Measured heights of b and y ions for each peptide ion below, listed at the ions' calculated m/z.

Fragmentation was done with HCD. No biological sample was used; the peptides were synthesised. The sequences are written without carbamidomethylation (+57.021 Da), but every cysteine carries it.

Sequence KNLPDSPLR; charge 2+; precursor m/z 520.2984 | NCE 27
(175.119 | 6) [y1],
(243.145 | 10) [b2],
(342.687 | 6) [y6²⁺],
(356.229 | 30) [b3],
(385.256 | 3) [y3],
(399.229 | 3) [y7²⁺],
(472.288 | 36) [y4],
(568.309 | 13) [b5],
(587.315 | 5) [y5],
(655.341 | 1) [b6],
(684.367 | 100) [y6],
(797.452 | 29) [y7],
(865.478 | 2) [b8],
(911.495 | 44) [y8]

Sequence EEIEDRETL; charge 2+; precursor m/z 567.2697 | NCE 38
(132.102 | 20) [y1],
(233.150 | 7) [y2],
(259.092 | 23) [b2],
(518.293 | 21) [y4],
(633.320 | 45) [y5],
(762.363 | 100) [y6],
(875.447 | 41) [y7]

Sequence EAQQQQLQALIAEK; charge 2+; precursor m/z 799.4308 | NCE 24
(147.113 | 15) [y1],
(201.087 | 3) [b2],
(276.155 | 17) [y2],
(329.146 | 15) [b3],
(347.193 | 100) [y3],
(457.204 | 11) [b4],
(460.277 | 40) [y4],
(571.332 | 3) [y10²⁺],
(573.361 | 21) [y5],
(585.263 | 14) [b5],
(635.362 | 15) [y11²⁺],
(644.398 | 35) [y6],
(699.391 | 25) [y12²⁺],
(713.321 | 9) [b6],
(734.910 | 3) [y13²⁺],
(772.456 | 44) [y7],
(826.405 | 10) [b7],
(885.540 | 47) [y8],
(954.464 | 6) [b8],
(1013.599 | 50) [y9],
(1025.501 | 8) [b9],
(1138.585 | 12) [b10],
(1141.658 | 44) [y10],
(1251.669 | 13) [b11],
(1269.716 | 24) [y11],
(1322.706 | 3) [b12],
(1397.775 | 2) [y12],
(1451.749 | 2) [b13]

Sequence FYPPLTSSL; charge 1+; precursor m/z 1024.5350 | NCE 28
(311.139 | 3) [b2],
(617.350 | 4) [y6],
(618.329 | 2) [b5],
(714.403 | 100) [y7],
(719.376 | 3) [b6],
(806.408 | 1) [b7]

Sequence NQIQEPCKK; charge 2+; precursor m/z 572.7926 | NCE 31
(147.113 | 10) [y1],
(243.109 | 100) [b2],
(275.208 | 6) [y2],
(356.193 | 24) [b3],
(435.238 | 3) [y3],
(451.742 | 7) [y7²⁺],
(484.251 | 3) [b4],
(515.771 | 8) [y8²⁺],
(532.291 | 56) [y4],
(613.294 | 7) [b5],
(661.334 | 20) [y5],
(789.392 | 52) [y6],
(902.476 | 86) [y7]

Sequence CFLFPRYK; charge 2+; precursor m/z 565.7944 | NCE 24
(147.113 | 31) [y1],
(308.106 | 71) [b2],
(412.245 | 6) [y6²⁺],
(421.190 | 77) [b3],
(485.779 | 9) [y7²⁺],
(563.330 | 98) [y4],
(568.259 | 12) [b4],
(710.398 | 84) [y5],
(821.413 | 6) [b6],
(823.482 | 100) [y6],
(970.551 | 10) [y7],
(984.476 | 8) [b7]

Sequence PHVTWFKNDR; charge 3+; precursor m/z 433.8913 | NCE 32
(175.119 | 62) [y1],
(235.119 | 95) [b2],
(266.646 | 11) [y4²⁺],
(290.146 | 10) [y2],
(311.161 | 2) [b5²⁺],
(334.187 | 14) [b3],
(340.180 | 12) [y5²⁺],
(404.189 | 100) [y3],
(433.219 | 27) [y6²⁺],
(435.235 | 14) [b4],
(483.743 | 35) [y7²⁺],
(505.764 | 3) [b8²⁺],
(532.284 | 96) [y4],
(533.277 | 47) [y8²⁺],
(601.807 | 31) [y9²⁺],
(621.314 | 9) [b5],
(679.352 | 75) [y5],
(768.383 | 2) [b6],
(865.432 | 32) [y6],
(966.479 | 60) [y7],
(1065.548 | 13) [y8]

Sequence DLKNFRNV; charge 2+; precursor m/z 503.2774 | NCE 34
(118.086 | 2) [y1],
(229.118 | 6) [b2],
(232.129 | 2) [y2],
(357.213 | 1) [b3],
(387.716 | 6) [b6²⁺],
(388.230 | 8) [y3],
(389.222 | 60) [y6²⁺],
(444.738 | 5) [b7²⁺],
(445.764 | 27) [y7²⁺],
(471.256 | 6) [b4],
(535.299 | 26) [y4],
(649.342 | 100) [y5],
(777.437 | 35) [y6]

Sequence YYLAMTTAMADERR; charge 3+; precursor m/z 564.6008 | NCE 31
(175.119 | 8) [y1],
(327.134 | 20) [b2],
(331.220 | 5) [y2],
(424.706 | 2) [y7²⁺],
(440.218 | 2) [b3],
(460.263 | 5) [y3],
(475.230 | 3) [y8²⁺],
(525.753 | 10) [y9²⁺],
(591.274 | 21) [y10²⁺],
(626.792 | 51) [y11²⁺],
(683.334 | 100) [y12²⁺],
(764.866 | 21) [y13²⁺],
(915.428 | 6) [b8]